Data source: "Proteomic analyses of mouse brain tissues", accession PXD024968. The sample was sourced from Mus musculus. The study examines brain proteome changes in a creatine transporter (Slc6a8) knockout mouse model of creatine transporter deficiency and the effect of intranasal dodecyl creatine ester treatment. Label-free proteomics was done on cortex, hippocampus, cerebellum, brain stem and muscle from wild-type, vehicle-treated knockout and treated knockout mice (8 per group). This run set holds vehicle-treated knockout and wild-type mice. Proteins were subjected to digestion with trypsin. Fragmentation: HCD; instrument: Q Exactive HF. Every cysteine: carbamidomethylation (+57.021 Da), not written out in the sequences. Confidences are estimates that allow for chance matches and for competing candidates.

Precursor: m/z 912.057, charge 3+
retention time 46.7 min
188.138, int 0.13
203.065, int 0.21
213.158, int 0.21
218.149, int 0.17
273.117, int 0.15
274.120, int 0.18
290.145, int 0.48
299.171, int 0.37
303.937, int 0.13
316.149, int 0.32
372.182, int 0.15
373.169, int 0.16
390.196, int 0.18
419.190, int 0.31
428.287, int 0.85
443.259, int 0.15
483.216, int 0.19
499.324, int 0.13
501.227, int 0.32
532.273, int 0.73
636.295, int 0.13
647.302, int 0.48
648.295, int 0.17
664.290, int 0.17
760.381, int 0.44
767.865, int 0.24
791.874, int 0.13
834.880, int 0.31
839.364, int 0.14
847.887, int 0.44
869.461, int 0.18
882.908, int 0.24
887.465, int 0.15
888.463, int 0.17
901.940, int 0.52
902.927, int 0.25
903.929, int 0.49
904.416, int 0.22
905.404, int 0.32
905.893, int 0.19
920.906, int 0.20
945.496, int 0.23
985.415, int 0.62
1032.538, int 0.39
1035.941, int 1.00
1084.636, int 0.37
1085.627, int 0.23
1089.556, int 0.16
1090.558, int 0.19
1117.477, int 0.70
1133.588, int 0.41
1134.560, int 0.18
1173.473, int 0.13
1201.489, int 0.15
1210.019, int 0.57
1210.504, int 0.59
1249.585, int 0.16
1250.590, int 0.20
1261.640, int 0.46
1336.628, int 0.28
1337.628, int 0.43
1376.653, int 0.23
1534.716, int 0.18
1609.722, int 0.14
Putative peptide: SDIGQYTCDCGTDQTSGKLDIEDR
Est. probability: 99%
Next best: none
Backbone bonds with an ion: 20 of 23 | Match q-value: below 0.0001 | Protein: Titin (Ttn, A2ASS6) | Position in protein: 13871-13894 | Species: Mus musculus | Order taken from the database: S1-D2, G11-T12, D23-R24
Assigned peaks:
203.065: b2
273.117: y2-17
290.145: y2
299.171: internal IGQ
316.149: b3
372.182: y6-17(2+)
373.169: b4
419.190: y3
483.216: b5-18
501.227: b5
532.273: y4
636.295: a6
647.302: y5
664.290: b6
760.381: y6
767.865: y14(2+)
839.364: y15-17(2+)
847.887: y15(2+)
888.463: y7
905.404: y16(2+)
945.496: y8
985.415: y17(2+)
1032.538: y9
1035.941: y18(2+)
1117.477: y19(2+)
1133.588: y10
1201.489: y21-17(2+)
1210.019: y21(2+)
1261.640: y11
1376.653: y12
1534.716: y14